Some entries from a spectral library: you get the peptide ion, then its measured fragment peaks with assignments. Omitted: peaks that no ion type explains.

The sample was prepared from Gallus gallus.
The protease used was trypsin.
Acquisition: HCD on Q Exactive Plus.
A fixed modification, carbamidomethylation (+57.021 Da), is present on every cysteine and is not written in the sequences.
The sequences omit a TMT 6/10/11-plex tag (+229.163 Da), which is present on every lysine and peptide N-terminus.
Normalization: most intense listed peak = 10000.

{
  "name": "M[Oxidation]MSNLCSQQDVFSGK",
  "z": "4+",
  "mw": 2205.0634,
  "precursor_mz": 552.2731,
  "mass_to_charge": [101.071,104.053,120.081,133.043,216.098,230.170,244.092,372.151,376.126,376.275,377.204,433.296,459.180,508.243,520.329,595.276,645.322,649.384,667.396,709.319,758.409,766.464,822.402,918.432,982.434],
  "ab": [1625,435,10000,2085,1663,3105,1615,522,490,3057,1526,6533,709,1586,8467,736,2114,884,5801,4849,990,632,2637,488,1250],
  "annotation": ["immonium Q","immonium M","immonium F","immonium C(cam)","int SQ","tag ion","int QD","int QQD","int CSQ","y1","b1","y2","int SQQD","b2","y3","b3","b4-CH4SO","y4-H2O","y4","b4","b5-CH4SO","y5","b5","b6-CH4SO","b6"]
}
ID confidence: 95%
Alternatives: MM[Oxidation]SNLCSQQDVFSGK [5%]

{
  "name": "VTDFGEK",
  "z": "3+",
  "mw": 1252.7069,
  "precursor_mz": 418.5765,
  "mass_to_charge": [102.055,120.081,159.076,187.071,230.170,244.157,301.243,329.238,376.275,402.290,412.275,430.286,487.307,505.318,527.301,545.313,562.339,664.384,692.381,731.388,749.402],
  "ab": [1092,10000,550,497,2686,731,641,1055,5840,251,415,1306,648,1422,352,8037,2487,390,533,218,834],
  "annotation": ["immonium E","immonium F","int GE-CO","int GE","tag ion","y2-H2O²⁺","a1","b1","y1","a2","b2-H2O","b2","y2-H2O","y2","b3-H2O","b3","y3","a4","b4","b5-H2O","b5"]
}
ID confidence: 98%